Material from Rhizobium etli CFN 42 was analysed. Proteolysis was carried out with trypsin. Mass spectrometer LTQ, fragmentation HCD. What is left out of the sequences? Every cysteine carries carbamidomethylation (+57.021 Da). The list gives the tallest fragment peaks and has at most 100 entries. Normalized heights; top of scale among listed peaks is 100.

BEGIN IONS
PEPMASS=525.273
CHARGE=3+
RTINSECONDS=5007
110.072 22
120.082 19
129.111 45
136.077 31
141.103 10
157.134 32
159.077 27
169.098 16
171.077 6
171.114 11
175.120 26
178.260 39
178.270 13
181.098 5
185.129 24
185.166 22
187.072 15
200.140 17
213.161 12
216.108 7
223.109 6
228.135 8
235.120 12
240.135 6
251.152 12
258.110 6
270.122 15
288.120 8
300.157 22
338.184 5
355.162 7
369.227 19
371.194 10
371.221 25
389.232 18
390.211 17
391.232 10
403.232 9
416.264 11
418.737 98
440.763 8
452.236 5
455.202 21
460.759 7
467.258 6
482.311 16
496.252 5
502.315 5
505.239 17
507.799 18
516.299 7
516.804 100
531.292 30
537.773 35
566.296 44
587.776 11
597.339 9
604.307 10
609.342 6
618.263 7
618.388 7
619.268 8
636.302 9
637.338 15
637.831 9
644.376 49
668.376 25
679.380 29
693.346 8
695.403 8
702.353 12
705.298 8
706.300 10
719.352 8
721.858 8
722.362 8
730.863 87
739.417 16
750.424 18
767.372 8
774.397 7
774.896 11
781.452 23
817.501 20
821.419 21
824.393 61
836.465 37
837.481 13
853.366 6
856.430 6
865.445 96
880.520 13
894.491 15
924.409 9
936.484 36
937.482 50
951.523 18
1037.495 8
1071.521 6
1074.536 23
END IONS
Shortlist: {"IGETVHLGYVDQSR": "very high"}
Formula: C68H108N20O23
Cleavages seen: 11 of 13
Organism: Rhizobium etli
Precursor neutral mass: 1572.797 Da
Residues whose order the peaks leave open: T4-V5, Q12-S13
Interpreted peaks:
y1	175.120
y3	390.211
y4	505.239
y5	604.307
y6	767.372
y7	824.393
y8	937.482
y9	1074.536
y9 2+	537.773
y11 2+	637.831
y12 2+	702.353
y13 2+	730.863
b2	171.114
b3	300.157
b6	637.338
b7	750.424
y12-H2O 2+	693.346
y13-H2O 2+	721.858
a6	609.342
internal GET	288.120
internal TVH	338.184
H immonium	110.072
Y immonium	136.077
y13-H2O 2+ iso1	722.362
Likely also present: LADALYVER, 2+, precursor 525.29. Ions: b2 185.129, b4 371.194, y3 403.232, y4 566.296, y5 679.380, y7 865.445, y8 936.484